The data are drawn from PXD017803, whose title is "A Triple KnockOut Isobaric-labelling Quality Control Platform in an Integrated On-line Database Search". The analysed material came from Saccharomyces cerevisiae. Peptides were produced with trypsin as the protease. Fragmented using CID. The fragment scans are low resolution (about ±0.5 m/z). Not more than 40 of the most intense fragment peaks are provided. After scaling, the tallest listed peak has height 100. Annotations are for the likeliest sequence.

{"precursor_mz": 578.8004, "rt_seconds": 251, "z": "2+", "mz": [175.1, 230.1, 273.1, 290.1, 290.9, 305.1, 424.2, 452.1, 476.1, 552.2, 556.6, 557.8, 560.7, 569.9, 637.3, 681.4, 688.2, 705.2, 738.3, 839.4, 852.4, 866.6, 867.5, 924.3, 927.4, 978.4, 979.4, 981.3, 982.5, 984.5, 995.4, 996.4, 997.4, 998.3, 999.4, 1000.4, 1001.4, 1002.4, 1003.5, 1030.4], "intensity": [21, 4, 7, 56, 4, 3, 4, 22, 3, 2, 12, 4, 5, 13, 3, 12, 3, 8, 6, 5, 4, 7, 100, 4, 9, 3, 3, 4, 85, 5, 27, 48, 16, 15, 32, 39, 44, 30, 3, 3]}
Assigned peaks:
| m/z | ion |
|---|---|
| 175.1 | y1+ +R |
| 290.1 | y2+ +D |
| 476.1 | y4+ +GE |
| 705.2 | y6+ +QT |
| 452.1 | b1+ +(+304.21)-F |
| 681.4 | b3+ +QT |
| 738.3 | b4+ +G |
| 867.5 | b5+ +E |
| 982.5 | b6+ +D |
| 273.1 | y2-NH3+ |
| 688.2 | y6-NH3+ |
| 424.2 | a1+ |
| 552.2 | a2+ |
| 839.4 | a5+ |
| 569.9 | precursor-H2O++ |
Peptide: (+304.21)-FQTGEDR - 0.95
Mods: an iTRAQ 8-plex tag on the N-terminus
Molecular formula: C42[13C]7H77N14[15N]O17
Theoretical neutral mass: 1155.5827 Da
Intensity explained: 51%
Backbone bonds with an ion: 5 of 6
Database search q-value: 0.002
Precursor neutral mass: 1155.586 Da